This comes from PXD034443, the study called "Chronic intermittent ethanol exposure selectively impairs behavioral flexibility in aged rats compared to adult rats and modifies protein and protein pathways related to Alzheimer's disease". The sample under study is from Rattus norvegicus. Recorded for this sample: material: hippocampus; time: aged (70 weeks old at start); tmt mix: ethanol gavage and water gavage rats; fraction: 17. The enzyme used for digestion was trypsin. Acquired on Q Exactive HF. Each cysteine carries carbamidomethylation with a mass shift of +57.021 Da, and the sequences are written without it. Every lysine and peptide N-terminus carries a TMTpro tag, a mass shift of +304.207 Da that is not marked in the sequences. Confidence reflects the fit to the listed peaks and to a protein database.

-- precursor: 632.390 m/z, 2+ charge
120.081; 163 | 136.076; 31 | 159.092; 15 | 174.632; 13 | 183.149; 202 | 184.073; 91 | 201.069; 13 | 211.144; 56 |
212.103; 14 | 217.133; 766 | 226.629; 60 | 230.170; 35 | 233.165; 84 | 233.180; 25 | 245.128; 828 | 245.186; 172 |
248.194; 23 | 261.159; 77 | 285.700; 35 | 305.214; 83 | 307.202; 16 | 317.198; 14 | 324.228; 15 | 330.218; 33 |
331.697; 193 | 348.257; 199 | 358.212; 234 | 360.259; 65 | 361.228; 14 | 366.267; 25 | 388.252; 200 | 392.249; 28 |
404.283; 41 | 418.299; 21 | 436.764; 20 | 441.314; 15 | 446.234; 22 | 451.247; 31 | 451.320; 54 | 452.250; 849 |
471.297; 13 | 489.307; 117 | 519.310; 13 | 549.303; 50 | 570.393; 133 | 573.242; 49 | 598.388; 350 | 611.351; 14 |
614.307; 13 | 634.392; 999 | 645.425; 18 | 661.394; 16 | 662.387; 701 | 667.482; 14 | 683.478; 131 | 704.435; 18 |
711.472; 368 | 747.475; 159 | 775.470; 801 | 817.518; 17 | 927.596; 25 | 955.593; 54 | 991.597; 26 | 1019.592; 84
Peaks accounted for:
245.186 y2+
489.307 y4+
452.250 b1+
549.303 b2+
662.387 b3+
775.470 b4+
1019.592 b6+
471.297 y4-H2O+
598.388 b3-CH4SO+
711.472 b4-CH4SO+
955.593 b6-CH4SO+
634.392 a3+
747.475 a4+
991.597 a6+
183.149 int PI-CO
211.144 int PI
217.133 int PF-CO
233.165 int FL-CO
245.128 int PF
261.159 int FL
324.228 int PII
358.212 int IPF
120.081 F immonium
305.214 cleaved tag
Shortlist:
1) M[Oxidation]PIIPFLL	high
PTMs: oxidation on M1
Molecular formula: C56[13C]7H103N9[15N]2O13S